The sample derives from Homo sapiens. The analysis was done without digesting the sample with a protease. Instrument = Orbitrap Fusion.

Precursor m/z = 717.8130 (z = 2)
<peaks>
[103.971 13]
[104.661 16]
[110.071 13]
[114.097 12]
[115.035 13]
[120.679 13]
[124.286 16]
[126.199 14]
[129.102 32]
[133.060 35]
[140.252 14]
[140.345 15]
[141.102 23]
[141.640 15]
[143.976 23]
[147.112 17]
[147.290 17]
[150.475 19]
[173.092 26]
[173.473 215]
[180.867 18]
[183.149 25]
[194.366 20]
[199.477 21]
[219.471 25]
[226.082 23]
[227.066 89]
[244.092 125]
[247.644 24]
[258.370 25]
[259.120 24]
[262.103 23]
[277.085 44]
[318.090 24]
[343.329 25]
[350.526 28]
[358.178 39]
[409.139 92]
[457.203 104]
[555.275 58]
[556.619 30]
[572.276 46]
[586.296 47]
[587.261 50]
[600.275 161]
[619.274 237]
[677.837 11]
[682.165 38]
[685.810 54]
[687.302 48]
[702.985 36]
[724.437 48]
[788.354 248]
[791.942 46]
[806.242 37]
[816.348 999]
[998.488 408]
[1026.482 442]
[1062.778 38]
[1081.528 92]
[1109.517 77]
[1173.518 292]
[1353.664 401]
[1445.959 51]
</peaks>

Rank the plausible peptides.
1. DDGRGVSEPLM[+15.9949]EN - secure, 99%

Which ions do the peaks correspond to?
{"133.060": "y1 +N", "262.103": "y2 +E", "409.139": "y3 +M[+15.9949]", "619.274": "y5 +PL", "600.275": "b6", "687.302": "b7 +S", "816.348": "b8 +E", "457.203": "b9(2+) +P", "1026.482": "b10 +L", "1173.518": "b11 +M[+15.9949]", "587.261": "b11(2+)", "244.092": "y2-18", "555.275": "y5-64", "1109.517": "b11-64", "572.276": "a6", "788.354": "a8", "998.488": "a10", "685.810": "prec-64(2+)", "277.085": "int(M[+15.9949]E)", "358.178": "int(PLM[+15.9949])"}

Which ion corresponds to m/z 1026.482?
Ion b10 is the peak at m/z 1026.482: the first 10 residues (DDGRGVSEPL), charge 1+.